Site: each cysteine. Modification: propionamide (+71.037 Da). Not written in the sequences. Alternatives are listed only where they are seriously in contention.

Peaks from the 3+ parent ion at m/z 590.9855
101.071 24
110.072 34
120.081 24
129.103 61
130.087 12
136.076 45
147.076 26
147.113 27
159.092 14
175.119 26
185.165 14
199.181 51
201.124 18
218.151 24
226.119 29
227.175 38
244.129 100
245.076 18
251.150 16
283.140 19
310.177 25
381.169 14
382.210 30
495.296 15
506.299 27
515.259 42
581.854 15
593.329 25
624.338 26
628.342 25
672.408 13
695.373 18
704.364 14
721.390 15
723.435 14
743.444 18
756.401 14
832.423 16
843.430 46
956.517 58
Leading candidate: GVPQGVIEAAQQSPVYK
Match probability: 0.90
Molecular formula: C79H127N21O25
Calculated mass: 1769.9312 Da
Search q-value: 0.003
Precursor neutral mass: 1769.935 Da
Specificity: one end was not made by the enzyme
Stretches of unproven order: G1-Q4, G5-Q11, P14-V15
Peak assignments: 147.113 = y1 +K | 310.177 = y2 +Y | 506.299 = y4 +PV | 593.329 = y5 +S | 721.390 = y6 +Q | 695.373 = y13++ | 382.210 = b4 | 130.087 = y1-NH3 | 147.076 = y2-NH3++ | 704.364 = y6-NH3 | 832.423 = y7-NH3 | 129.103 = a2 | 283.140 = int. PQG | 495.296 = int. PQGVI | 624.338 = int. PQGVIE | 101.071 = imm(Q) | 136.076 = imm(Y)

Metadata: Protease for the digest: trypsin. Instrument | Q Exactive.